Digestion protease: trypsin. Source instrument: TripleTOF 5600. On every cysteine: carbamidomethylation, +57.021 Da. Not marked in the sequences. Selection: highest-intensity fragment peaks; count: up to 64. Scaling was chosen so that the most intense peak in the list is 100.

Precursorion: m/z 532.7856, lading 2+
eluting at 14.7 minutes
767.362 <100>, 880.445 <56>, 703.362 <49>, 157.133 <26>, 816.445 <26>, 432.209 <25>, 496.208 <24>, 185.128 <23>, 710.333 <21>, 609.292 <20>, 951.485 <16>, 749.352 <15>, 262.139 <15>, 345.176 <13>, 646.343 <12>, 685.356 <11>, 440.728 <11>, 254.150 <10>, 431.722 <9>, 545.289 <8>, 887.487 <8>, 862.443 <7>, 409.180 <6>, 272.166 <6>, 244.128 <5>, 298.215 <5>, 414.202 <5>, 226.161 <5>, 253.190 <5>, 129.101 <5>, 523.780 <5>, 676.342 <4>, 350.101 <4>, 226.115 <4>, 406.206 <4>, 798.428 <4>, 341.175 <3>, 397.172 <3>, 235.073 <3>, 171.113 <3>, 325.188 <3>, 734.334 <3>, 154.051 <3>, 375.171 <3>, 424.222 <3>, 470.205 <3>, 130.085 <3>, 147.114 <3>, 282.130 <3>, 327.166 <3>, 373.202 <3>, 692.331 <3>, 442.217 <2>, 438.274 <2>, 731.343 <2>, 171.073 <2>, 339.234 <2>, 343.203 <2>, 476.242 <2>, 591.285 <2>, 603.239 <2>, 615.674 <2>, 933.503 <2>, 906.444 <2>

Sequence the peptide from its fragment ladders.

Precursor m/z = 532.7856, charge = 2+, neutral mass = 1063.557 Da.

From a start of water plus a proton (19.018), the y ions read from the C-terminal end:
y1 147.114: +128.096 = K
y2 262.139: +115.025 = D
y3 409.180: +147.041 = M(+15.99)
y4 496.208: +87.028 = S
y5 609.292: +113.084 = L/I
y6 710.333: +101.041 = T
y7 767.362: +57.029 = G
y8 880.445: +113.083 = L/I
y9 951.485: +71.040 = A
How far from the last y ion to MH+? 113.08 = L/I

b series from the N-terminal end, starting value H+ (1.007):
b2 185.128: +184.121 = a gap that fits A + L/I (order open)
b3 298.215: +113.087 = L/I

Peptide: LAIGTLSM[Oxidation]DK | calculated mass: 1063.558 Da. The masses do not tell L from I, so that choice is not read from the ladders.

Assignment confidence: confident
Assigned peaks:
  767.362 y7+
  880.445 y8+
  703.362 y7-CH4SO+
  157.133 a2+
  816.445 y8-CH4SO+
  432.209 y8-NH3++
  496.208 y4+
  185.128 b2+
  710.333 y6+
  609.292 y5+
  951.485 y9+
  749.352 y7-H2O+
  262.139 y2+
  345.176 y3-CH4SO+
  646.343 y6-CH4SO+
  440.728 y8++
  431.722 y8-H2O++
  887.487 y9-CH4SO+
  862.443 y8-H2O+
  409.180 y3+
  244.128 y2-H2O+
  298.215 b3+
  129.101 y1-H2O+
  523.780 prec-H2O++
  350.101 internal SM[Oxidation]D
  235.073 internal SM[Oxidation]
  171.113 internal IG
  375.171 y7-H2O++
  130.085 y1-NH3+
  147.114 y1+
  692.331 y6-H2O+
  438.274 b5-H2O+
  476.242 y9++
  591.285 y5-H2O+